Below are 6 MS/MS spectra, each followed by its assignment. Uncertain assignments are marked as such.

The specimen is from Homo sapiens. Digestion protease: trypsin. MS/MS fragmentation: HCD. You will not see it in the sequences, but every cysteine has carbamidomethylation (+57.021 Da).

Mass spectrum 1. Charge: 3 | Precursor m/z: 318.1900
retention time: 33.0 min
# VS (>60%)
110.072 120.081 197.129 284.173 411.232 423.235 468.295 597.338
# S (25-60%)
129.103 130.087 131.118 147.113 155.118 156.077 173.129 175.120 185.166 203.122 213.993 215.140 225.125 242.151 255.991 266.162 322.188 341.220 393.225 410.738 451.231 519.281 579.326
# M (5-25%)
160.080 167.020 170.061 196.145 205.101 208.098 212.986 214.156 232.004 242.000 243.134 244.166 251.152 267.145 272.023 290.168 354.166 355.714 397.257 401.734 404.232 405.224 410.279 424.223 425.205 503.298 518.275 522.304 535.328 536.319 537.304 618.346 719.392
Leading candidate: LQ[+0.9840]LEAIHK
Assignment confidence: low, 60%
Alternative assignments: LQLEAIHK via the M+1 peak - low, 40%
Peak labels, taking the likeliest candidate: y2 = 284.173; immonium H = 110.072; y4 = 468.295; y7-H2O++ = 411.232; y5 = 597.338; y2-H2O = 266.162; y1 = 147.113; a2 = 215.140; internal AIH = 322.188; y1-H2O = 129.103; b2-H2O = 225.125; y5-H2O = 579.326; y1-NH3 = 130.087; internal EAIH = 451.231; y3 = 397.257; y5-H2O++ = 290.168; y2-NH3 = 267.145; y6++ = 355.714; b2 = 243.134

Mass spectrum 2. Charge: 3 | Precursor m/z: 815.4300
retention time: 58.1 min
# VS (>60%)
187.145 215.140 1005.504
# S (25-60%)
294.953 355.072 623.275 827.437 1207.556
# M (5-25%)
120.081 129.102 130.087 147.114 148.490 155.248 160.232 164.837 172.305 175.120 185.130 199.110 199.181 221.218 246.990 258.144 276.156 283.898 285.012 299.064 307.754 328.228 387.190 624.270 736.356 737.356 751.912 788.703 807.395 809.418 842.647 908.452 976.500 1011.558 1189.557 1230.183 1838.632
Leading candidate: TLLAQGNQ[+0.9840]IALLDSPTALSMEEK
Assignment confidence: very low, 35%
Alternative assignments: TLLAQGN[+0.9840]QIALLDSPTALSMEEK - very low, 35%; TLLAQ[+0.9840]GNQIALLDSPTALSMEEK - very low, 30%
Peak labels, taking the likeliest candidate: y9 = 1005.504; a2 = 187.145; b2 = 215.140; y5 = 623.275; y11 = 1207.556; b8 = 827.437; y7 = 807.395; b10 = 1011.558; y11-H2O = 1189.557; y3-H2O = 387.190; y2 = 276.156; y6 = 736.356; y8 = 908.452; b3 = 328.228; y15++ = 809.418; internal LA = 185.130; y2-H2O = 258.144; y1-NH3 = 130.087; y1-H2O = 129.102; internal PT = 199.110; y1 = 147.114

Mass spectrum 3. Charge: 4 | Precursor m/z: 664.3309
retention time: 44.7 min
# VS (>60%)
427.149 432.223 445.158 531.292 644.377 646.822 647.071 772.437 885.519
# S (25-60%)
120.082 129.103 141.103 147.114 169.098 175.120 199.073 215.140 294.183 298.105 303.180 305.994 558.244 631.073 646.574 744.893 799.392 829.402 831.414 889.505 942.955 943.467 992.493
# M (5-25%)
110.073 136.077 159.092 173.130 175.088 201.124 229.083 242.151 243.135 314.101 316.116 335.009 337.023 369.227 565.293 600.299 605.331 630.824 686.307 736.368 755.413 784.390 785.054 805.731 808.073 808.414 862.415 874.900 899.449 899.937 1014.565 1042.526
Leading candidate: APAGM[+15.9949]QVVSHGDERPAWLMSETLR
Assignment confidence: fairly high, 90%
Alternative assignments: nothing close
PTMs: oxidation on M5 | Formula: C113H180N34O36S2 | Error: +7.7 ppm | Backbone bonds with an ion: 10 of 23
Peak labels: y23++++ iso1 = 646.822; y23++++ iso2 = 647.071; y23++++ = 646.574; y12++ = 744.893; a2 = 141.103; y1 = 175.120; y22+++ = 829.402; y17++ = 992.493; y16++ = 942.955; b2 = 169.098; immonium H = 110.073; y6 = 736.368; y21+++ = 805.731; y15++ = 899.449; immonium W = 159.092; y5 = 605.331

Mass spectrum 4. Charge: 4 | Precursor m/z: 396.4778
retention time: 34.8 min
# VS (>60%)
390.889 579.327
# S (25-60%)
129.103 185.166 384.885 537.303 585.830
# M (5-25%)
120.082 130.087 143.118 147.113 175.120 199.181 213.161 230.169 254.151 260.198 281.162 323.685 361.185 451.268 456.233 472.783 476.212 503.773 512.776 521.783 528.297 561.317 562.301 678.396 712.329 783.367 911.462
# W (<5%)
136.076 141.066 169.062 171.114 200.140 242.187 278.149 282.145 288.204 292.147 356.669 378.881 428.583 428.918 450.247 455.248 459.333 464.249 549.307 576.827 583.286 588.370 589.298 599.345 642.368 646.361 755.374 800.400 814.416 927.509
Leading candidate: EGILPERAEEAKLK
Assignment confidence: high, 99%
Alternative assignments: nothing close
PTMs: none | Formula: C69H119N19O23 | Error: +6.0 ppm | Backbone bonds with an ion: 8 of 13
Peak labels: y10+++ = 390.889; y10++ = 585.830; y1-H2O = 129.103; y9++ = 537.303; y1 = 147.113; internal PERAEE = 712.329; y2 = 260.198; y9-H2O++ = 528.297; y1-NH3 = 130.087; y8++ = 472.783; y4++ = 230.169; b2-H2O = 169.062; internal PERAE = 583.286; y11++ = 642.368; y10-H2O++ = 576.827; y11+++ iso1 = 428.918; y5 = 588.370; y4 = 459.333; b3-H2O = 282.145; y11+++ = 428.583; y2-H2O = 242.187; b11-H2O++ = 589.298

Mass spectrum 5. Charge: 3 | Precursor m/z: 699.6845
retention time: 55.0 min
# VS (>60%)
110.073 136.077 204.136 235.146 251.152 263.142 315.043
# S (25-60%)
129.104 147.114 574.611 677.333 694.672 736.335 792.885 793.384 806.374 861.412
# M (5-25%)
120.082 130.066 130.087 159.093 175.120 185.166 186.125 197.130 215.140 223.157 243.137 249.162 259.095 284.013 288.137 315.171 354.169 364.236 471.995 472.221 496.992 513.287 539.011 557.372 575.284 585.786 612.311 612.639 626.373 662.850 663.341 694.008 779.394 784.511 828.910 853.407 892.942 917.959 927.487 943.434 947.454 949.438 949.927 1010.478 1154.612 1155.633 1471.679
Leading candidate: YVIHLWDLNHEGTWEGK
Assignment confidence: high, 99%
Alternative assignments: nothing close
PTMs: none | Formula: C98H137N25O27 | Error: +9.6 ppm | Backbone bonds with an ion: 10 of 16
Peak labels: immonium Y = 136.077; immonium H = 110.073; a2 = 235.146; y2 = 204.136; internal IH = 251.152; b2 = 263.142; y1-H2O = 129.104; y6 = 677.333; y14++ = 861.412; y13++ iso1 = 793.384; y7 = 806.374; y12++ = 736.335; y13++ = 792.885; y1 = 147.114; y14+++ = 574.611; internal IH-CO = 223.157; b5 = 626.373; y8++ = 472.221; b4 = 513.287; immonium W = 159.093; y15++ = 917.959; b7 = 927.487; y1-NH3 = 130.087; b15++ = 947.454; y8 = 943.434; y2-H2O = 186.125; internal IHL = 364.236; y3-H2O = 315.171; p-NH3+++ = 694.008; b9 = 1154.612; y10++ = 585.786; y12 = 1471.679; internal TW = 288.137

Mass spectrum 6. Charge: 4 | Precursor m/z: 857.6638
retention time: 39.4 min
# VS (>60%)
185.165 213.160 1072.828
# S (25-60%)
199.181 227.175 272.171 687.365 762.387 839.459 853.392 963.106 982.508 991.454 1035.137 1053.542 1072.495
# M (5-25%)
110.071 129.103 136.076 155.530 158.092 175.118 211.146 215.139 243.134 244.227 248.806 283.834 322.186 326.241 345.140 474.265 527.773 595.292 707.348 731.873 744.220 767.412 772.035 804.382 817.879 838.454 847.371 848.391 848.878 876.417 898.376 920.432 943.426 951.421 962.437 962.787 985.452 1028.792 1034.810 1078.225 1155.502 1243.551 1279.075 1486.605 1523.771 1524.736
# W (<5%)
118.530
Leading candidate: VLLESGASIEDHNENGHTPLMEAGSAGHVEVAR via the M+1 peak
Assignment confidence: medium, 80%
Alternative assignments: VLLESGASIEDHNEN[+0.9840]GHTPLMEAGSAGHVEVAR - very low, 5%
Peak labels, taking the likeliest candidate: b2 = 213.160; a2 = 185.165; y8 iso1 = 839.459; y15++ = 762.387; y29+++ = 991.454; y11 = 1053.542; y10 = 982.508; y16-NH3++ = 804.382; y1 = 175.118; y24++ = 1279.075; y15 = 1523.771; y8 = 838.454; y7 = 767.412; b3 = 326.241; y28+++ = 962.437; y27+++ = 943.426; y4 = 474.265; immonium H = 110.071; internal ESGA = 345.140; y1-NH3 = 158.092